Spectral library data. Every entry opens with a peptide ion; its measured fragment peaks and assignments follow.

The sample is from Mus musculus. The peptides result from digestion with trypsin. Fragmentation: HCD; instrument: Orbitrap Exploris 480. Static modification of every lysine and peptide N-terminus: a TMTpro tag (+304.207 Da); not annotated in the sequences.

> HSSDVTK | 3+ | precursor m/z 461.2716
120.081(0.08) / 157.062(0.17) = SS-18 internal / 158.093(0.10) / 173.130(0.18) / 175.073(0.07) = SS internal / 175.120(0.22) / 187.109(0.08) / 195.089(0.14)
207.644(0.59) / 221.641(0.64) = b1(2+) / 226.607(0.06) / 226.613(0.11) / 230.172(0.18) / 232.178(0.09) / 233.182(0.10) / 251.160(0.16)
256.152(0.37) = b2-18(2+) / 262.131(0.06) / 265.158(0.24) = b2(2+) / 271.692(0.07) / 272.090(0.12) / 290.664(0.11) / 294.677(0.13) / 299.669(0.31) = b3-18(2+)
305.216(0.53) = whole tag / 308.675(0.06) = b3(2+) / 348.178(0.17) / 357.183(0.41) = b4-18(2+) / 361.174(0.07) / 366.188(1.00) = b4(2+) / 388.290(0.24) / 406.264(0.07)
414.281(0.30) = a1 / 415.723(0.06) = b5(2+) / 418.301(0.06) / 433.311(0.13) = y1-18 / 434.260(0.26) / 442.275(0.53) = b1 / 451.323(0.89) = y1 / 452.759(0.10)
472.207(0.08) / 489.270(0.75) / 508.866(0.06) / 521.293(0.15) / 529.308(0.11) = b2 / 543.093(0.06) / 552.371(0.86) = y2 / 562.356(0.08)
569.344(0.11) / 574.553(0.06) / 582.293(0.13) / 586.370(0.09) / 590.316(0.07) / 612.328(0.07) / 651.441(0.12) = y3 / 712.381(0.08)
731.369(0.46) = b4 / 749.387(0.07) / 761.385(0.15) / 766.468(0.08) = y4 / 767.402(0.09) / 768.406(0.11) / 884.578(0.20) / 907.443(0.07)
Certainty: 99%

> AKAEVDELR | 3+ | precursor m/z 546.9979
120.081(0.10) / 136.076(0.08) / 158.093(0.19) = y1-17 / 172.109(0.08) / 175.120(1.00) = y1 / 179.171(0.07) / 215.115(0.11) / 230.172(0.28)
271.178(0.11) = y2-17 / 288.205(0.94) = y2 / 305.216(0.18) = whole tag / 371.179(0.07) / 376.253(0.14) = b1 / 380.680(0.08) / 383.217(0.18) / 404.783(0.09) = b2(2+)
417.248(0.80) = y3 / 418.301(0.15) / 419.667(0.07) / 432.259(0.68) / 434.260(0.53) / 451.323(0.10) / 468.281(0.11) / 504.824(0.26) = b4(2+)
519.349(0.20) / 530.260(0.09) / 532.276(0.11) = y4 / 581.364(0.17) / 611.872(0.37) = b6(2+) / 631.345(0.24) = y5 / 636.313(0.09) / 652.402(0.12)
676.395(0.22) = b7(2+) / 705.409(0.07) / 707.356(0.07) / 730.333(0.08) / 738.927(0.11) / 739.425(0.22) / 739.925(0.37) / 741.429(0.38)
741.930(0.67) / 742.432(0.95) / 817.364(0.11) / 831.423(0.12) = y7 / 1065.611(0.08) / 1066.614(0.09) / 1067.616(0.10) / 1196.655(0.09)
1254.693(0.11) / 1307.699(0.09) / 1310.708(0.09) / 1311.713(0.11) / 1314.708(0.12) / 1316.706(0.23) / 1318.703(0.28) / 1323.722(0.08)
1324.725(0.43) / 1326.732(0.55) / 1328.741(0.83) / 1330.739(0.46) / 1352.719(0.07) / 1354.725(0.08) / 1356.732(0.08) / 1357.739(0.10)
Certainty: 99%